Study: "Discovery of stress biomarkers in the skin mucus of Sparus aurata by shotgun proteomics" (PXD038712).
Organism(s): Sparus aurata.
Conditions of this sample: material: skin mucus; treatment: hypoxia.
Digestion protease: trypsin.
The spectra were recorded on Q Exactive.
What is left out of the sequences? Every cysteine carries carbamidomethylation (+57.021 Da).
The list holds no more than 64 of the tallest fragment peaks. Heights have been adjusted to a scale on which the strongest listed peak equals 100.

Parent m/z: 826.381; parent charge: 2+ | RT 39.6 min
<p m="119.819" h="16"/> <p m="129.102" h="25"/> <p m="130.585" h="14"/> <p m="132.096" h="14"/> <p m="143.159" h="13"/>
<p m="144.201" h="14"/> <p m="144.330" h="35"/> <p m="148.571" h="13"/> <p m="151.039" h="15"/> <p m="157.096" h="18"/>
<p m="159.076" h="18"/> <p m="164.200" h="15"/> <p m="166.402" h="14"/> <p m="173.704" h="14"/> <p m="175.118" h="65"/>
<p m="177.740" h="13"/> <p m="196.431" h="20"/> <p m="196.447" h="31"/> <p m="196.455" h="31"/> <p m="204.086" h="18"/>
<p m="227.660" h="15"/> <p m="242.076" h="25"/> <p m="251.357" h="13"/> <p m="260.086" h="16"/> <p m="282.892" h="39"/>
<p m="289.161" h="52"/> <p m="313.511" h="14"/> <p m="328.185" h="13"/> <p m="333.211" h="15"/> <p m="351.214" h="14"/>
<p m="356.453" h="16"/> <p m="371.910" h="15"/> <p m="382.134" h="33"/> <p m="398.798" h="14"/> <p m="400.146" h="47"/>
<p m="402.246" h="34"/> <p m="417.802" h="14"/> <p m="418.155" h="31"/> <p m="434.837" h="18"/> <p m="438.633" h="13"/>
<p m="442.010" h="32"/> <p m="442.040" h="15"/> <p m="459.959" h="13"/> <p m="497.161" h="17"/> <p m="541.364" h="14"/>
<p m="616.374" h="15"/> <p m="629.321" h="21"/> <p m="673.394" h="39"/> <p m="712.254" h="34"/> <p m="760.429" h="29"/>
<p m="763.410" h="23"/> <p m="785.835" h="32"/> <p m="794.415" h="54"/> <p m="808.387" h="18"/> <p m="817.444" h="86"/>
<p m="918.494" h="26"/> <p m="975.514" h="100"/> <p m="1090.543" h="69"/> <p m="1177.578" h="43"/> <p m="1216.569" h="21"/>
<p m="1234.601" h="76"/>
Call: GSDGTGSDGTGSGTLLNR
Confidence: 99%
Also possible: none
Chemical formula: C63H106N22O30; Explained intensity: 47%; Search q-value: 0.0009; Observed mass: 1650.747 Da; Stretches of unproven order: G1-D3, G4-T5, T14-L15
Annotation: {"y1": 175.118, "y2": 289.161, "y3": 402.246, "y5": 616.374, "y6": 673.394, "y7": 760.429, "y8": 817.444, "y9": 918.494, "y10": 975.514, "y11": 1090.543, "y12": 1177.578, "y13": 1234.601, "b3": 260.086, "b5": 418.155, "b3-18": 242.076, "b5-18": 400.146, "int. GT": 159.076}